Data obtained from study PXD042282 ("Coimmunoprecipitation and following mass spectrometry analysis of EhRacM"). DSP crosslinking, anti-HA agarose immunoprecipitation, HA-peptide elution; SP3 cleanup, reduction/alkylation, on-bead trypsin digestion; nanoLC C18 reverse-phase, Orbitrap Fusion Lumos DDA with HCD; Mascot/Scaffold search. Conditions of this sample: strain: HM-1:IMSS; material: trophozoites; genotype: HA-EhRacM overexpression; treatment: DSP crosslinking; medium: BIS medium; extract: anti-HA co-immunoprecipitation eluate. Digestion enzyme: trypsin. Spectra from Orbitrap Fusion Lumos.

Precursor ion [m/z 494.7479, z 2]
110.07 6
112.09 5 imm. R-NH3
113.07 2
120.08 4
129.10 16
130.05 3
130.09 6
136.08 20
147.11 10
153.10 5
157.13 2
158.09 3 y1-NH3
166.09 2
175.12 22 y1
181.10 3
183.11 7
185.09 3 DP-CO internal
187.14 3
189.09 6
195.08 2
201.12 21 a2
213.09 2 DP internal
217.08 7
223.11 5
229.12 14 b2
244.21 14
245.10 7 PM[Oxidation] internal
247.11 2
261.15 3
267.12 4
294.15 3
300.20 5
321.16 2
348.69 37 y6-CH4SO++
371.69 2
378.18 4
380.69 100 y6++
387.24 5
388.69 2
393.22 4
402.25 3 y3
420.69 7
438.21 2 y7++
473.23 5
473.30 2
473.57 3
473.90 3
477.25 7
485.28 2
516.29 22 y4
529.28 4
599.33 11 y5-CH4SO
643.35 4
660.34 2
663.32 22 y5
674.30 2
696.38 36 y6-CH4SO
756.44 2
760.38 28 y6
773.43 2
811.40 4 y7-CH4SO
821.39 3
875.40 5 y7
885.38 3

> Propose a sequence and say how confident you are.
IDPM[Oxidation]NNLR
Probability correct: 99%

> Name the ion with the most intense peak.
m/z 380.69 represents y6++, namely the last 6 residues (PMNNLR), charge 2+.